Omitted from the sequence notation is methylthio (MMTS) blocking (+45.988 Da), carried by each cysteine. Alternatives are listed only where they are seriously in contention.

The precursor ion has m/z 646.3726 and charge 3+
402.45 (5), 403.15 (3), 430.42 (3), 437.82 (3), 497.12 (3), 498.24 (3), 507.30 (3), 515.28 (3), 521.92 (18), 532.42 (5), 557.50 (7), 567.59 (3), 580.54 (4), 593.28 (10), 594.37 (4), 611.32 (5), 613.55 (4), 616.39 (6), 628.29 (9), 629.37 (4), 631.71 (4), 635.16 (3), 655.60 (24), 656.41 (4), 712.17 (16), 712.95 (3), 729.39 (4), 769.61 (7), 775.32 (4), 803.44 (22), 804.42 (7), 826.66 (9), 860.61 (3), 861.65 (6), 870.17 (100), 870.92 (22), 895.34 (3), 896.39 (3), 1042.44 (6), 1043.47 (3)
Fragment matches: y5 = 593.28, y7 +PL = 803.44, y10 +PAA = 1042.44, y10++ = 521.92, y11++ +A = 557.50, y13++ +PV = 655.60, y14++ +L = 712.17, y15++ +D = 769.61, y16++ +N = 826.66, y17++ +S = 870.17, b5 = 515.28, b6 +L = 628.29, b9 +PVA = 895.34, b11++ +PA = 532.42, b13++ +AP = 616.39, b6-NH3 = 611.32, y5 iso1 = 594.37, b6 iso1 = 629.37, y10 iso1 = 1043.47
Best candidate: VVSNDLPVAPAAPLPALHR, probability 99%
Mods: none; Chemical formula: C88H145N25O24; Error: +3.4 ppm; Bond coverage: 11 of 18; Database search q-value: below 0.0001; Protein: Cuticle protein (BEMITA_LOCUS7660, A0A9P0F4L8); Protein positions: 139-157; Measured neutral mass: 1936.096 Da; Order not fixed by the main ion series: P7-V8, P10-A11, P15-R19

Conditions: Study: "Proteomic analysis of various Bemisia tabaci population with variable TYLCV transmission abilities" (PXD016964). The sample comes from Bemisia tabaci. Adults ground in liquid nitrogen, TCA-acetone precipitation, urea solubilisation, DTT reduction, MMTS blocking, trypsin digestion, SPE desalting; nanoLC C18 on LTQ Orbitrap Velos, top-10 DDA, triplicate injections with blanks. The digest was prepared with trypsin. The peptides were measured on LTQ Orbitrap Velos. Expect fragment mass errors of up to 0.5 m/z.